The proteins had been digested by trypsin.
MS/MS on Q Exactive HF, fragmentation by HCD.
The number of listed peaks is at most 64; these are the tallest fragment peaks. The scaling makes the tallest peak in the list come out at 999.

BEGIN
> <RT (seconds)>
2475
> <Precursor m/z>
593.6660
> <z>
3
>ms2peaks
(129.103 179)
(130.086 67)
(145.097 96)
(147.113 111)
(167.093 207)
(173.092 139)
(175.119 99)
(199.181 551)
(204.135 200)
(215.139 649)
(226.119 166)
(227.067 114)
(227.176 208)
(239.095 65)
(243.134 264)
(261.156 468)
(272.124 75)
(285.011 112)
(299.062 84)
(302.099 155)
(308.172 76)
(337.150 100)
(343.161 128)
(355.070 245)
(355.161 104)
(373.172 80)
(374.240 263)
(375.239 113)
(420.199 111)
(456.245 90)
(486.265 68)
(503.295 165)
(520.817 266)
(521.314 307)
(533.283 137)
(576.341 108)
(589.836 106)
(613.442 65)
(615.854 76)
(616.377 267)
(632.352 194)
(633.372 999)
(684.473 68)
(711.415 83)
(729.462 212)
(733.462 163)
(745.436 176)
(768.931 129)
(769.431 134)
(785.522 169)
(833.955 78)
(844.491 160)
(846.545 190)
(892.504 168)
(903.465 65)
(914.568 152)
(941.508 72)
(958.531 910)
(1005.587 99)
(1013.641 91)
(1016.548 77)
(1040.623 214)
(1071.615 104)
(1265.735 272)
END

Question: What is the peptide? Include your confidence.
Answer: IEDGVPQH[Carbamidomethyl]LVLFLGGK - 0.90

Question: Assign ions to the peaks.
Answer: 129.103 is y1-H2O, 130.086 is y1-NH3, 147.113 is y1, 204.135 is y2, 215.139 is a2, 226.119 is int PQ, 243.134 is b2, 261.156 is y3, 272.124 is int DGV, 302.099 is int EDG, 308.172 is int H[Carbamidomethyl]L, 374.240 is y4, 420.199 is int PQH[Carbamidomethyl], 520.817 is y9²⁺, 521.314 is y5, 533.283 is int PQH[Carbamidomethyl]L, 632.352 is int PQH[Carbamidomethyl]LV, 633.372 is y11²⁺, 711.415 is y13²⁺, 733.462 is y7, 745.436 is int PQH[Carbamidomethyl]LVL, 768.931 is y14²⁺, 769.431 is y14²⁺ isotope, 846.545 is y8, 1040.623 is y9, 1265.735 is y11

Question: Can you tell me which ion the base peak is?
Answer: The peak at m/z 633.372 is assigned to y11²⁺, which represents the last 11 residues (PQHLVLFLGGK), charge 2+.